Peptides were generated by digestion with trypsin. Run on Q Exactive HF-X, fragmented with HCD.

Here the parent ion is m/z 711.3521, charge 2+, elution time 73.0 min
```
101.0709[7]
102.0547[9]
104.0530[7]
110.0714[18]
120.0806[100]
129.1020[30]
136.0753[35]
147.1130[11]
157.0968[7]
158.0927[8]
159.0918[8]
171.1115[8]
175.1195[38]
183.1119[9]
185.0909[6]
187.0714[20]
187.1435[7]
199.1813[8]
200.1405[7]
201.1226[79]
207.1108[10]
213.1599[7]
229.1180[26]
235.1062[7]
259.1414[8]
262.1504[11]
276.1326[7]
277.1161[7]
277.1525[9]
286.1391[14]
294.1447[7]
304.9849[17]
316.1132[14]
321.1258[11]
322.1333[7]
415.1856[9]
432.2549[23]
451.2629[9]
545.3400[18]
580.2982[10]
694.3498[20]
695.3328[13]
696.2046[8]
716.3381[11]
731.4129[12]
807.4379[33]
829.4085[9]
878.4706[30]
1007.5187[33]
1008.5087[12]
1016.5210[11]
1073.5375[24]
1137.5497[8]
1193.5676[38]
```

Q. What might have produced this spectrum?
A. DLGEEALNEYLR
Conf.: 0.99

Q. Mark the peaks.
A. 175.1195 [y1]; 451.2629 [y3]; 580.2982 [y4]; 694.3498 [y5]; 807.4379 [y6]; 878.4706 [y7]; 1007.5187 [y8]; 1193.5676 [y10]; 229.1180 [b2]; 286.1391 [b3]; 415.1856 [b4]; 158.0927 [y1-NH3]; 201.1226 [a2]; 171.1115 [internal LG]; 187.0714 [internal GE]; 277.1525 [internal YL]; 316.1132 [internal GEE]; 102.0547 [imm E]; 136.0753 [imm Y]

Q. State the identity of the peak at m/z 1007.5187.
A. The peak at m/z 1007.5187 comes from y8, that is, the last 8 residues (EALNEYLR), charge 1+.